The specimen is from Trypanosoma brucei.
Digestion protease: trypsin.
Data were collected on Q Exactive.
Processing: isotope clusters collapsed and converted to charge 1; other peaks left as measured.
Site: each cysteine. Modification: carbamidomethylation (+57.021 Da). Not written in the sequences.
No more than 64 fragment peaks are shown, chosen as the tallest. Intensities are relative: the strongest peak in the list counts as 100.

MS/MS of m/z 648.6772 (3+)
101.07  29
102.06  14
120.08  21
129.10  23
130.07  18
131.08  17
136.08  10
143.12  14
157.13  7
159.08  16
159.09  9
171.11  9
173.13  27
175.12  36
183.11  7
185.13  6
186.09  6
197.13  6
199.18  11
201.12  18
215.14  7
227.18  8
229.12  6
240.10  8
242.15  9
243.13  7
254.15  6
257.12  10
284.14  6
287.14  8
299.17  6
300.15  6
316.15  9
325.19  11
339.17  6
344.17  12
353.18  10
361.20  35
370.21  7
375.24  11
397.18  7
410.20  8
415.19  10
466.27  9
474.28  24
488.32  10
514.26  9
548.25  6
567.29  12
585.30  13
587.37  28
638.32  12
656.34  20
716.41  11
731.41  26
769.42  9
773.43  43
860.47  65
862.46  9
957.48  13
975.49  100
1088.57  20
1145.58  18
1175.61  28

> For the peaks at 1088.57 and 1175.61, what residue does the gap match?
With a residue mass of 87.03, serine (S) matches the gap of 87.04.

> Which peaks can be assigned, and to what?
101.07  imm Q
102.06  imm E
131.08  a2
143.12  internal AV-CO
157.13  internal AL-CO
159.08  b2
159.09  imm W
171.11  internal AV
173.13  internal LS-CO
175.12  y1
183.11  internal LS-H2O
185.13  internal AL
186.09  internal QG
199.18  internal LL-CO
201.12  internal LS
215.14  internal EL-CO
227.18  internal LL
229.12  internal LD
242.15  internal AVA
243.13  internal EL
257.12  internal AQG
287.14  b3
299.17  internal GAVA
316.15  internal SLD
344.17  y2-NH3
361.20  y2
397.18  b5-H2O
415.19  b5
474.28  y3
514.26  b6
567.29  b7-H2O
585.30  b7
587.37  y4
638.32  b8-H2O
656.34  b8
716.41  y5
769.42  b9
773.43  y6
860.47  y7
957.48  y8-H2O
975.49  y8
1088.57  y9
1175.61  y10

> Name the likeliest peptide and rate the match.
SAQGAVAALSLDSGELLWR (very high)